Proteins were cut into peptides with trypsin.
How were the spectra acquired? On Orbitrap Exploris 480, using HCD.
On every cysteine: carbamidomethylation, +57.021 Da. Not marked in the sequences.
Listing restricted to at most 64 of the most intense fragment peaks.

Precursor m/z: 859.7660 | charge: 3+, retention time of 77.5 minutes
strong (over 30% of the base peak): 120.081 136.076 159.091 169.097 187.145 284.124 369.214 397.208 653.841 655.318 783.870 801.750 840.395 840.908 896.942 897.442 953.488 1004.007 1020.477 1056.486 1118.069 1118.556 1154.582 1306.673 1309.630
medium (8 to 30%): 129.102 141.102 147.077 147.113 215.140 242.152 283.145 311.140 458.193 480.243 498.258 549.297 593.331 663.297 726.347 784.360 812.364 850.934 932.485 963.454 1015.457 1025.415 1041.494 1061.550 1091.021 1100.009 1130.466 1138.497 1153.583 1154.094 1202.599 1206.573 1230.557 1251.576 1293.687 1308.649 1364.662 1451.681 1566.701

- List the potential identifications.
    SSPADITILLDSSASVGSHNFETTK, 99%

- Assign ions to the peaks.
  immonium F = 120.081; y1-H2O = 129.102; a2 = 147.077; y1 = 147.113; internal PAD = 284.124; internal PADI = 397.208; b5 = 458.193; internal PADIT = 498.258; y14++ = 726.347; y15++ = 783.870; y16++ = 840.395; y17++ = 896.942; y17++ 13C = 897.442; y18++ = 953.488; y8 = 963.454; y19++ = 1004.007; y9 = 1020.477; b21-H2O++ = 1041.494; y21++ = 1118.069; y22++ = 1153.583; y22++ 13C = 1154.094; y11 = 1206.573; y13 = 1364.662; y14 = 1451.681; y15 = 1566.701

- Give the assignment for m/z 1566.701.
  The peak at m/z 1566.701 is assigned to y15, which represents the last 15 residues (DSSASVGSHNFETTK), charge 1+.

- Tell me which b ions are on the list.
  b5.

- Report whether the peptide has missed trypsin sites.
  None present.

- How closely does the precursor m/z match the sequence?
  Theory gives m/z 859.7608; the error is then +6.0 ppm.